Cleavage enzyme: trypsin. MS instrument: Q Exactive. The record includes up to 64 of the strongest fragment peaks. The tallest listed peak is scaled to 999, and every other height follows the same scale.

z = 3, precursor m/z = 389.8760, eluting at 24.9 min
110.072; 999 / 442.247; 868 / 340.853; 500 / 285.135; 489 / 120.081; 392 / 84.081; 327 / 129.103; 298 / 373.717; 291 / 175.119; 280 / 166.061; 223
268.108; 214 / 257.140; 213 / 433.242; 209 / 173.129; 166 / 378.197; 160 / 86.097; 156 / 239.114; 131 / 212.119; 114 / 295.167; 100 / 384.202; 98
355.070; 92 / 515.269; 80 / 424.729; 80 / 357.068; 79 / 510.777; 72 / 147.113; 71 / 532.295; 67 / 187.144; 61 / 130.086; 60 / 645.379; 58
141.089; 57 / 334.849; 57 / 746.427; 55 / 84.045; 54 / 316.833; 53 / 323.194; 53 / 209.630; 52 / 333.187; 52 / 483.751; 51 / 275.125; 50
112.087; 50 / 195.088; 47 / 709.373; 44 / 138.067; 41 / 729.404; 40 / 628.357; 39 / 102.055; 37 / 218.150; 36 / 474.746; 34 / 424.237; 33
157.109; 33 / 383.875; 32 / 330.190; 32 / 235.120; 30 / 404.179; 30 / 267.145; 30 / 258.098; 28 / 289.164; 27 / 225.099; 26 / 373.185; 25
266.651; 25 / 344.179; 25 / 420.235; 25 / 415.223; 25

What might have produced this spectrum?
FHHTIGGSRR
Confidence: very high

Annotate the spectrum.
Imm-H = 110.072, y8++ = 442.247, y9+++ = 340.853, b2 = 285.135, Imm-F = 120.081, y7++ = 373.717, y1 = 175.119, a2 = 257.140, y8-H2O++ = 433.242, Imm-L/I = 86.097, int HT = 239.114, y8+++ = 295.167, precursor-NH3+++ = 384.202, y5-NH3 = 515.269, y9++ = 510.777, y5 = 532.295, y6 = 645.379, y7 = 746.427, y6++ = 323.194, y3++ = 209.630, int HH = 275.125, Imm-R-NH3 = 112.087, y7-NH3 = 729.404, y6-NH3 = 628.357, y1-H2O = 157.109, precursor-H2O+++ = 383.875, b3-H2O = 404.179, y5++ = 266.651